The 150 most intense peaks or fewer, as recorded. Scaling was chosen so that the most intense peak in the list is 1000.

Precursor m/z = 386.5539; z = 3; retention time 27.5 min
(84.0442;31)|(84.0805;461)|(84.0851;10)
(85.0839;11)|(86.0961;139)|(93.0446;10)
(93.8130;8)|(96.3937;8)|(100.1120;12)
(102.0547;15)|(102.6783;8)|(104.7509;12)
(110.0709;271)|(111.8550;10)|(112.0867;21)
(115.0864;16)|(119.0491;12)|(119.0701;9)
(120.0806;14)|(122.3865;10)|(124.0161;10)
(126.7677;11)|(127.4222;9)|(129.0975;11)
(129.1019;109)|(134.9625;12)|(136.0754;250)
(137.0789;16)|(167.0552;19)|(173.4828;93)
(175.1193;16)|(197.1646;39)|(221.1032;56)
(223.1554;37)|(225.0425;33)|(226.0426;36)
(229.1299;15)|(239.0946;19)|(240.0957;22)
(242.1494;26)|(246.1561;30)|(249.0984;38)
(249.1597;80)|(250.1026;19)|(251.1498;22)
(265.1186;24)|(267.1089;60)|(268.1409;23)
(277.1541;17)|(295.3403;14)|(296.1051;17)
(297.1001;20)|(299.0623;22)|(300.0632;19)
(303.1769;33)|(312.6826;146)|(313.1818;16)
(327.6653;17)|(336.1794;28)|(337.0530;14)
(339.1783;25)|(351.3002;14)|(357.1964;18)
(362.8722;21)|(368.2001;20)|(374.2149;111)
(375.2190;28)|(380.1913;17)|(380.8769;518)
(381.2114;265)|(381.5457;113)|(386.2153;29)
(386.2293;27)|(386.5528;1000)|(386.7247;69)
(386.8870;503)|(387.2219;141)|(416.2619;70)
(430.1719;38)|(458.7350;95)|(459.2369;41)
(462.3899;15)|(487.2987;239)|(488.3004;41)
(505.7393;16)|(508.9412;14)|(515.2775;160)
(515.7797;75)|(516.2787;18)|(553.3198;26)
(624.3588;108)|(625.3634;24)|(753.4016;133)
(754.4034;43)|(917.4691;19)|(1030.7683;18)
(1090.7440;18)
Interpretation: KLYEHLQRA
Match confidence: high
Also possible: none in contention
Modifications: none
Theoretical neutral mass: 1156.6353 Da
Explained intensity: 82%
Bonds covered: 7 of 8
Protein: Cullin-9 (CUL9, Q8IWT3)
Precursor neutral mass: 1156.640 Da
Peak identities: y2 at 246.1561, y3 at 374.2149, y4 at 487.2987, y5 at 624.3588, y5++ at 312.6826, y6 at 753.4016, y7++ at 458.7350, y8++ at 515.2775, b5++ at 336.1794, y2-NH3 at 229.1299, y6-H2O++ at 368.2001, b5-NH3++ at 327.6653, precursor-NH3+++ at 380.8769, precursor+++ at 386.5528, HL-CO internal at 223.1554, LQ internal at 242.1494, EH-H2O internal at 249.0984, LY-CO internal at 249.1597, HL internal at 251.1498, EH internal at 267.1089, LY internal at 277.1541, EHL internal at 380.1913, YEH internal at 430.1719, E-H2O immonium at 84.0442, K-NH3 immonium at 84.0805, L/I immonium at 86.0961, E immonium at 102.0547, H immonium at 110.0709, R-NH3 immonium at 112.0867, Y immonium at 136.0754, K-NH3 immonium iso1 at 85.0839, Y immonium iso1 at 137.0789, y5++ iso1 at 313.1818, y3 iso1 at 375.2190, precursor-NH3+++ iso1 at 381.2114, precursor-NH3+++ iso2 at 381.5457, precursor+++ iso1 at 386.8870, precursor+++ iso2 at 387.2219, y7++ iso1 at 459.2369, y4 iso1 at 488.3004, y8++ iso1 at 515.7797, y8++ iso2 at 516.2787, y5 iso1 at 625.3634, y6 iso1 at 754.4034

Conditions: The sample was taken from Homo sapiens. The sample: run type: fraction series; strain: SK-N-MC expressing HLA-A*02:01; material: cells; health: Ewing sarcoma; treatment: interferon gamma; dose: 100 IU/mL; time: 24 h; extract: HLA class I peptides (bb7.2 immunoprecipitation); fraction: 2. Digestion: none; peptides measured without protease treatment. Instrument used: Orbitrap Fusion. Fragmentation used: HCD.